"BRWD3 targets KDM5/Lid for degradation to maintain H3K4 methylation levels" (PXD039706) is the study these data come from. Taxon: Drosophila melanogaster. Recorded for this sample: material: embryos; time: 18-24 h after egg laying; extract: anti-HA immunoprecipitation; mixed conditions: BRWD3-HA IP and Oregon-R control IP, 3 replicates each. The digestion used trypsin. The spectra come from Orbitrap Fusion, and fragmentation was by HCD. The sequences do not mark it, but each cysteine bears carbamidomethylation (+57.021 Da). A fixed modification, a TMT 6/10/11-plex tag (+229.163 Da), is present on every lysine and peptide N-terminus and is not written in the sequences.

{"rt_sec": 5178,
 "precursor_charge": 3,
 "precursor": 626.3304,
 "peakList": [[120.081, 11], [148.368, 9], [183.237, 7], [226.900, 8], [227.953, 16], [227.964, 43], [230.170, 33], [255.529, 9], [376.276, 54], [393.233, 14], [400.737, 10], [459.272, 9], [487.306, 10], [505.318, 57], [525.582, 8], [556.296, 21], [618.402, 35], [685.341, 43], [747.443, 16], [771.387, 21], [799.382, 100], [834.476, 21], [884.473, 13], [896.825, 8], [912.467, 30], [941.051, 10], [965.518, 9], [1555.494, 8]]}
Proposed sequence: YYENLMSELEK
Match confidence: confident
Could also be: nothing close
Molecular formula: C79[13C]8H135N15[15N]2O26S; Share of listed intensity explained: 75%; Protein match: Short stop, isoform H (shot, A1Z9J3); Position in protein: 729-739; Measured neutral mass: 1875.969 Da; Order not fixed by the main ion series: none
Peak identities:
230.17  tag ion
376.28  y1
393.23  b1
487.31  y2-H2O
505.32  y2
556.30  b2
618.40  y3
685.34  b3
747.44  y4
771.39  a4
799.38  b4
834.48  y5
884.47  a5
912.47  b5
965.52  y6